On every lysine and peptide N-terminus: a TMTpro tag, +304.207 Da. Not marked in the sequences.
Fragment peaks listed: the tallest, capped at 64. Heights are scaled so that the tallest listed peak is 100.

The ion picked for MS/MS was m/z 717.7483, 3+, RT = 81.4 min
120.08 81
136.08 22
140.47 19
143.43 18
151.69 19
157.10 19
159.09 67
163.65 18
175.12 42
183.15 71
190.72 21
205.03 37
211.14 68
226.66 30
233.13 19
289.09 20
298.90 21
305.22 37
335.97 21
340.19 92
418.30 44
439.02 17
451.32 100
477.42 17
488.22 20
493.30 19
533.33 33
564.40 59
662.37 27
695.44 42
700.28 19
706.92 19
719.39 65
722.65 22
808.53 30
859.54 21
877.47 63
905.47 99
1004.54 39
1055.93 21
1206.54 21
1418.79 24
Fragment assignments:
- imm W, 159.09
- intact tag, 305.22
- int(PLE), 340.19
- b1, 418.30
- y1, 451.32
- b2, 533.33
- y2, 564.40
- b3, 662.37
- y3, 695.44
- b4, 719.39
- y4, 808.53
- a5, 877.47
- b5, 905.47
- b6, 1004.54
Proposed peptides:
1) LDEGWVPLEIMIK, confident
Chemical formula: C88[13C]14H165N17[15N]4O26S; Calculated monoisotopic mass: 2150.2306 Da; Share of listed intensity explained: 51%; Bond coverage: 10 of 12; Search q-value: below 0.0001; Protein match: Lupus La protein (SSB, P05455); Protein positions: 42-54; Organism: Homo sapiens; Neutral mass: 2150.223 Da

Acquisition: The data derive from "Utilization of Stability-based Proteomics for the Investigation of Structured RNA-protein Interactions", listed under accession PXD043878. Sampled organism(s): Homo sapiens. Experimental condition: strain: LNCaP; material: nuclear lysate. Digestion enzyme: trypsin. Precursors were fragmented using HCD; instrument: Orbitrap Exploris 480.